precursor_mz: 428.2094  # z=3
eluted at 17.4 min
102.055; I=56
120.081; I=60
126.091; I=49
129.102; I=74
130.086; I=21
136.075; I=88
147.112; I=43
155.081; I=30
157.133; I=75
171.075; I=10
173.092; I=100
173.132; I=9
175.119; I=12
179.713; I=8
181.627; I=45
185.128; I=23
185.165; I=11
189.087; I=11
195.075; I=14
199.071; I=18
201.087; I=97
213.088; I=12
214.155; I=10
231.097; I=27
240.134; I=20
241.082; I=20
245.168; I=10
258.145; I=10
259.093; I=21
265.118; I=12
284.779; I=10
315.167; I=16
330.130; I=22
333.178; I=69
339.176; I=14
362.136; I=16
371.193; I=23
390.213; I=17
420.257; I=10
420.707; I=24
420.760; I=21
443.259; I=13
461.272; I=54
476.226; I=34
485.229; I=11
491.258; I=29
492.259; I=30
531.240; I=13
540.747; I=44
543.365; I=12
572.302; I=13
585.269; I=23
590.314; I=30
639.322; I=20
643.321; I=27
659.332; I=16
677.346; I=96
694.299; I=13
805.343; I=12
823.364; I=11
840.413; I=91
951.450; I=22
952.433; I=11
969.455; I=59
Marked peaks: 147.11 y1 +K, 333.18 y3 +GE, 461.27 y4 +K, 590.31 y5 +E, 677.35 y6 +S, 339.18 y6²⁺, 840.41 y7 +Y, 420.71 y7²⁺, 969.46 y8 +E, 485.23 y8²⁺, 585.27 y10²⁺ +AE, 185.13 b2 +LA, 129.10 y1-H2O, 130.09 y1-NH3, 258.15 y2-H2O, 315.17 y3-H2O, 443.26 y4-H2O, 572.30 y5-H2O, 659.33 y6-H2O, 951.45 y8-H2O, 952.43 y8-NH3, 476.23 y8-H2O²⁺, 540.75 y9-H2O²⁺, 157.13 a2, 173.09 int. AE-CO, 201.09 int. AE, 231.10 int. EE-CO, 241.08 int. EE-H2O, 259.09 int. EE, 330.13 int. AEE, 102.06 immonium E, 136.08 immonium Y
Leading candidate: LAEEYSEKGEK
How sure: 99%
Modifications: none
Molecular formula: C55H87N13O22
Explained intensity: 69%
Bond coverage: 9 of 10
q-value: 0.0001
Termini: one end was not made by the enzyme

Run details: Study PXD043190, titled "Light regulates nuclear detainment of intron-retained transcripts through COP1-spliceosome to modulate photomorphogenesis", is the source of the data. The sample was prepared from Arabidopsis thaliana. Conditions of this sample: genotype: DCS1 overexpression (YFP tag); treatment: immunoprecipitation bait DCS1 (YFP tag). Cleavage enzyme: trypsin. Note that the data were acquired on Orbitrap Fusion with HCD fragmentation.